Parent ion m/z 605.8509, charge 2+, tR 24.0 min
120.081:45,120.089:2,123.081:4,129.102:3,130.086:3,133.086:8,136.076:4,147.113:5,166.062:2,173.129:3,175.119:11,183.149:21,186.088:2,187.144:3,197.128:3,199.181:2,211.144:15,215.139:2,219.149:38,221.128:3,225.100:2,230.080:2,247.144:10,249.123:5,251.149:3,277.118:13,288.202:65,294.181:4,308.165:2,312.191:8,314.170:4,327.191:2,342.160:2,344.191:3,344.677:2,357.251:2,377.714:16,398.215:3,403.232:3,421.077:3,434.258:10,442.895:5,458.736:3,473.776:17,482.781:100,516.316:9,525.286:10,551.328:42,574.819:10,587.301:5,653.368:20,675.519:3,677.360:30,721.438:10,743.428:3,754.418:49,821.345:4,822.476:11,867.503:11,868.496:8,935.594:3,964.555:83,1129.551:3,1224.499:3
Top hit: FVPLTHLDLR (prob. 0.99)
Modifications: none
Molecular formula: C57H91N15O14
Monoisotopic mass: 1209.6870 Da
Mass error: +0.2 ppm
Explained intensity: 74%
Cleavages seen: 8 of 9
Measured neutral mass: 1209.687 Da
Order not fixed by the main ion series: F1-V2
Ions assigned:
* 482.781 = y8++
* 964.555 = y8
* 288.202 = y2
* 754.418 = y6
* 120.081 = imm(F)
* 219.149 = a2
* 677.360 = PLTHLD internal
* 183.149 = PL-CO internal
* 653.368 = y5
* 473.776 = y8-H2O++
* 377.714 = y6++
* 211.144 = PL internal
* 867.503 = y7
* 175.119 = y1
* 434.258 = y7++
* 247.144 = b2
* 516.316 = y4
* 312.191 = PLT internal
* 294.181 = PLT-H2O internal
* 344.191 = b3
* 187.144 = LT-CO internal
* 403.232 = y3
* 251.149 = HL internal
* 197.128 = VP internal
* 327.191 = y5++
* 215.139 = LT internal

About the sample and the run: Source organism: Homo sapiens. Sample details: run type: fraction series; strain: HEK293; material: cells; fraction: 14. The digestion used trypsin. Fragmentation = HCD.